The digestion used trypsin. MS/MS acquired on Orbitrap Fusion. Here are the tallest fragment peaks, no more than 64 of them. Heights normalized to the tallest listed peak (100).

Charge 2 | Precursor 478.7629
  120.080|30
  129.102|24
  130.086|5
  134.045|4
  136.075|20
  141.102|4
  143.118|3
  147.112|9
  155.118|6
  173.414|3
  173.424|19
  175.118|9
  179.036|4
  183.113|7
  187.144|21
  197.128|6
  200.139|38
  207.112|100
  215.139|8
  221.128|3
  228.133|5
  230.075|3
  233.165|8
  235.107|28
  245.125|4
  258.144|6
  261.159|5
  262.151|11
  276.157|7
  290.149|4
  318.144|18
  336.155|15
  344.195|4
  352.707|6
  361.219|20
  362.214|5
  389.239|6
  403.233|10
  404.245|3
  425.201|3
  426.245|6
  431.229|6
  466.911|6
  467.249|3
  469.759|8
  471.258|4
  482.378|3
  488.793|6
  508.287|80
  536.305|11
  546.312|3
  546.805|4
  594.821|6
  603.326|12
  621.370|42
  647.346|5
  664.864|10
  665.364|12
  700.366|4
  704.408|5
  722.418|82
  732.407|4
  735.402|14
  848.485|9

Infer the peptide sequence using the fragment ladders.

Since the precursor at m/z 478.7629 has charge 2+, its neutral mass is 955.511 Da.

y series | from C-terminus | start H2O + H+ (19.018):
y1 175.118: +156.100 = R
y2 262.151: +87.033 = S
y3 361.219: +99.068 = V
y4 508.287: +147.068 = F
y5 621.370: +113.083 = L/I
y6 722.418: +101.048 = T
Difference between MH+ and the last y ion: 234.10 = a gap, perhaps A + Y, or F + S, or H + P

The b-ion series, read from the N-terminus, with a start of 1.007 (one proton):
b2 235.107: +234.100 = a gap, perhaps A + Y, or F + S, or H + P
b3 336.155: +101.048 = T

Combined: {234.100}TLFVSR. These steps give only the mass of each gap. L stands for leucine or isoleucine, which have the same mass.

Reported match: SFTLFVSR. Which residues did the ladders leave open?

234.100 = SF (calculated 234.100)
The whole peptide comes to 955.513 Da, against 955.511 measured.

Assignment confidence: 0.99
Fragment matches:
ion	m/z
imm(F)	120.080
y1	175.118
int(TL-CO)	187.144
int(TL-H2O)	197.128
a2	207.112
int(TL)	215.139
int(LF-CO)	233.165
b2	235.107
y2-NH3	245.125
int(LF)	261.159
y2	262.151
b3-H2O	318.144
b3	336.155
y3-NH3	344.195
y6-H2O 2+	352.707
y3	361.219
y7-H2O 2+	426.245
b4-H2O	431.229
parent-H2O 2+	469.759
y4	508.287
y5	621.370
y6-H2O	704.408
y6	722.418